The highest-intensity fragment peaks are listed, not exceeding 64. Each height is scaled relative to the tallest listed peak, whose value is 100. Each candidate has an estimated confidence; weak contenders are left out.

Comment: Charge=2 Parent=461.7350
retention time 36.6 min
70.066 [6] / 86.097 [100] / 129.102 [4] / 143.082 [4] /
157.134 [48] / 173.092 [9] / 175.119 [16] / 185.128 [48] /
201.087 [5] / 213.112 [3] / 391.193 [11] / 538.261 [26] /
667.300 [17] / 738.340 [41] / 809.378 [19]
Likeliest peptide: LAAEFSER
Reliability: 0.99
Other possibilities: none in contention
Modifications: none; Intensity explained: 96%; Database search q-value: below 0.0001; Measured neutral mass: 921.455 Da; Residues whose order the peaks leave open: S6-E7
Labelled peaks: y1 at 175.12; y3 at 391.19; y4 at 538.26; y5 at 667.30; y6 at 738.34; y7 at 809.38; b2 at 185.13; a2 at 157.13; int. AA at 143.08; int. AE-CO at 173.09; int. AE at 201.09; immonium L/I at 86.10

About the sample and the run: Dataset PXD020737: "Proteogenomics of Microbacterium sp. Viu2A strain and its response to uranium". In terms of species, the sample is from Microbacterium sp. Sample details: strain: Viu2A. Digested with trypsin. Mass spectrometer: Q Exactive HF.